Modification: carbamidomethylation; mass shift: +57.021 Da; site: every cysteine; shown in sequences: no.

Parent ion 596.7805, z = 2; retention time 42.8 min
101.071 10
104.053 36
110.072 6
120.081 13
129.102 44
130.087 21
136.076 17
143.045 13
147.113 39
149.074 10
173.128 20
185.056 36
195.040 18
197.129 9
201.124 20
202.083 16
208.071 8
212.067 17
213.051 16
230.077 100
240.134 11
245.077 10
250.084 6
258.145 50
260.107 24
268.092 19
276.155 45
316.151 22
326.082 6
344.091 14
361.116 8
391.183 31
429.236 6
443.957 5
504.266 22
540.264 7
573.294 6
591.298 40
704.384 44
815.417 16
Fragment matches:
m/z 147.113: y1 +K
m/z 276.155: y2 +E
m/z 391.183: y3 +D
m/z 504.266: y4 +L
m/z 591.298: y5 +S
m/z 704.384: y6 +L
m/z 230.077: b2 +DN
m/z 361.116: b3 +M
m/z 129.102: y1-H2O
m/z 130.087: y1-NH3
m/z 258.145: y2-H2O
m/z 815.417: y7-NH3
m/z 212.067: b2-H2O
m/z 213.051: b2-NH3
m/z 344.091: b3-NH3
m/z 202.083: a2
m/z 173.128: internal-LS-CO
m/z 201.124: internal-LS
m/z 245.077: internal-DE
m/z 260.107: internal-MQ
m/z 316.151: internal-SLD
m/z 429.236: internal-LSLD
m/z 101.071: imm. Q
m/z 104.053: imm. M
Candidates, best first: {"DNMQLSLDEK": "very high, 99%"}
Precursor mass error: +1.9 ppm; Explained intensity: 78%; Backbone bonds with an ion: 8 of 9; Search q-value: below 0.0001; Measured neutral mass: 1191.546 Da

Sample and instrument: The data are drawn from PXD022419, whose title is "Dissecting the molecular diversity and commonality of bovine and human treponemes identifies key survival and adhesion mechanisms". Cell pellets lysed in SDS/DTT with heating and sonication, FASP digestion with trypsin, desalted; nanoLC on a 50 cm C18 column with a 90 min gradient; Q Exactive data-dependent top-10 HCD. Conditions of this sample: material: cell pellet. The protease here was trypsin. Spectra from Q Exactive.